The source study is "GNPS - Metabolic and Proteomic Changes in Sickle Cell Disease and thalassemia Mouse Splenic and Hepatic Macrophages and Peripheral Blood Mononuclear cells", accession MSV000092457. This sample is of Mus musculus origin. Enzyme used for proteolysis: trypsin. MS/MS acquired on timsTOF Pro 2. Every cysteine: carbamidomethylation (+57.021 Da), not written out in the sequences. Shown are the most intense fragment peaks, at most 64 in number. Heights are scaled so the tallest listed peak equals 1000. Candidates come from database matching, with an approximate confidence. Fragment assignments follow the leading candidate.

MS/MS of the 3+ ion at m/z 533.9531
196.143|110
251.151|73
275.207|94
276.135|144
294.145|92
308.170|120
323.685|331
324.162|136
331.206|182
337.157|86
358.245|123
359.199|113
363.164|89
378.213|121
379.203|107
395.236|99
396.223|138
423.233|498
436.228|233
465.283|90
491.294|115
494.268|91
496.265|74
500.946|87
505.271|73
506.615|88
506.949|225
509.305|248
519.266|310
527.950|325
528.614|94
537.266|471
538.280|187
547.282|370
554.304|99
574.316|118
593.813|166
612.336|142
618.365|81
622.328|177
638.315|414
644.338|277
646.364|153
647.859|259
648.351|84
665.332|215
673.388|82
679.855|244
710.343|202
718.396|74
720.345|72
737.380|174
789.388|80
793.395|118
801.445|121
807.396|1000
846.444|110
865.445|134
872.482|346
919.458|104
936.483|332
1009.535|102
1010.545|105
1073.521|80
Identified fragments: {"b8-H2O++": 423.233, "y4": 537.266, "y5": 638.315, "y8-CH4SO": 872.482, "y8": 936.483, "b6-H2O++": 323.685, "p-H2O+++": 527.950, "y4-H2O": 519.266, "y11++": 644.338, "y12-CH4SO++": 647.859, "b5-H2O": 509.305, "y12++": 679.855, "HAQV internal": 436.228, "y6": 737.380, "y10++": 593.813, "b6-H2O": 646.364, "M[Oxidation]K internal": 276.135, "y11-CH4SO++": 612.336, "b4-H2O": 396.223, "y7": 865.445, "y3-CH4SO": 358.245, "y7-CH4SO": 801.445, "y5-CH4SO": 574.316, "b7-H2O++": 359.199, "b8-NH3": 846.444, "y9-CH4SO isotope": 1010.545, "y8-NH3": 919.458, "y9-CH4SO": 1009.535, "y2": 275.207, "y6-CH4SO": 673.388, "y9": 1073.521, "b7-NH3": 718.396, "LH internal": 251.151}
Candidates: {"QIATLHAQVTDM[Oxidation]KK": "confident"}
Modifications: oxidation on M12
Monoisotopic mass: 1598.8450 Da
Cleavages seen: 10 of 13
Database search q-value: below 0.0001
Taxon: Mus musculus
Residues the ladder does not order: Q1-I2, D11-M12